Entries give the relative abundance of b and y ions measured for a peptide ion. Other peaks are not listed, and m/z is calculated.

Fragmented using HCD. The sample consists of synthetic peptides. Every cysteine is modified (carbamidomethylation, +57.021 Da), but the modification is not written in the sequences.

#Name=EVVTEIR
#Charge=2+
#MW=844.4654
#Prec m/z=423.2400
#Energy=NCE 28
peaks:
• (175.119, 0.08) (y1)
• (229.118, 0.14) (b2)
• (259.650, 0.05) (y4(2+))
• (288.203, 0.29) (y2)
• (309.184, 0.10) (y5(2+))
• (417.246, 0.28) (y3)
• (518.293, 1.00) (y4)
• (617.362, 0.75) (y5)
• (716.430, 0.02) (y6)
//

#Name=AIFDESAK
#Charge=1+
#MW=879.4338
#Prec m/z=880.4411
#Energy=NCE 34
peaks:
• (147.113, 0.26) (y1)
• (185.128, 0.57) (b2)
• (218.150, 0.31) (y2)
• (305.182, 1.00) (y3)
• (332.197, 0.14) (b3)
• (434.225, 0.67) (y4)
• (447.224, 0.33) (b4)
• (549.251, 0.51) (y5)
• (576.266, 0.13) (b5)
• (663.298, 0.09) (b6)
• (696.320, 0.72) (y6)
• (734.336, 0.03) (b7)
• (809.404, 0.07) (y7)
//

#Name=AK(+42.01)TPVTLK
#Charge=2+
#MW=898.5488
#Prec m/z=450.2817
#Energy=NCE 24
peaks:
• (147.113, 0.06) (y1)
• (242.150, 0.57) (b2)
• (260.197, 0.03) (y2)
• (343.198, 0.21) (b3)
• (361.245, 0.08) (y3)
• (414.763, 0.15) (y7(2+))
• (460.313, 0.02) (y4)
• (557.366, 0.43) (y5)
• (658.413, 1.00) (y6)
• (828.519, 0.02) (y7)
//

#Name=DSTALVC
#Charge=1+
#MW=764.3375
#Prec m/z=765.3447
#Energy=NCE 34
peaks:
• (179.048, 0.73) (y1)
• (203.066, 0.07) (b2)
• (278.117, 0.52) (y2)
• (304.114, 0.22) (b3)
• (375.151, 1.00) (b4)
• (391.201, 0.06) (y3)
• (488.235, 0.39) (b5)
• (587.304, 0.03) (b6)
//